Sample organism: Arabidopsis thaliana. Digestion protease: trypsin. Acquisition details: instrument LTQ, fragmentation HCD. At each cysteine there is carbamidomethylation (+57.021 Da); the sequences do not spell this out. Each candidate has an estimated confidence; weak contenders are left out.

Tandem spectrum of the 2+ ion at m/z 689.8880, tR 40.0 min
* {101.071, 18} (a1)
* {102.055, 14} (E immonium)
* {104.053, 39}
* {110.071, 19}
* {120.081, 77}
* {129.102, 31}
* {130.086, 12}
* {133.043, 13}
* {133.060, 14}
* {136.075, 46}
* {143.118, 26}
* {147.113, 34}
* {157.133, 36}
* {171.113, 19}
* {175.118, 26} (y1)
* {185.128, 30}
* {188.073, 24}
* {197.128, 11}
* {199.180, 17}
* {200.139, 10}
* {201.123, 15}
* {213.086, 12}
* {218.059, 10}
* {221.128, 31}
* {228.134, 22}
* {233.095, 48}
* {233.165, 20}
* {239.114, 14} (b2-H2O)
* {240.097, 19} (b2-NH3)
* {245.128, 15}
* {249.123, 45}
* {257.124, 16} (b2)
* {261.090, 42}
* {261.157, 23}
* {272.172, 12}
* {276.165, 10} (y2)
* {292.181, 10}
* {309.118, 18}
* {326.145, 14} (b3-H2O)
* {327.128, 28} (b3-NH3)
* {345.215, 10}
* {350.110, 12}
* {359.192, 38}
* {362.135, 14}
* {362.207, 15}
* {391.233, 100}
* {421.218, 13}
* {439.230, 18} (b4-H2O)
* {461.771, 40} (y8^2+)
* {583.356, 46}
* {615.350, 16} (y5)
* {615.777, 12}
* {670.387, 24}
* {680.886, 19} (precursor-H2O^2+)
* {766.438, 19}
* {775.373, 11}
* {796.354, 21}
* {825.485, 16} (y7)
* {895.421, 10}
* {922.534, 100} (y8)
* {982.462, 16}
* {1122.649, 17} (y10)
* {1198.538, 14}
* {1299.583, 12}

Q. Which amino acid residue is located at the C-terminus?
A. That is arginine (R).

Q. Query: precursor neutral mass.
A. 1377.761 Da, obtained as 2 × (m/z − 1.00728).

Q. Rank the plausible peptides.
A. QQSLPPIPLETR
Estimated probability: 0.99
Likely also present: METFLFTSESVNEGHPDK (3+), giving 147.113 y1, 261.090 b2, 359.192 y3, 362.135 b3, 796.354 y7, 895.421 y8, 982.462 y9, 1198.538 y11, 1299.583 y12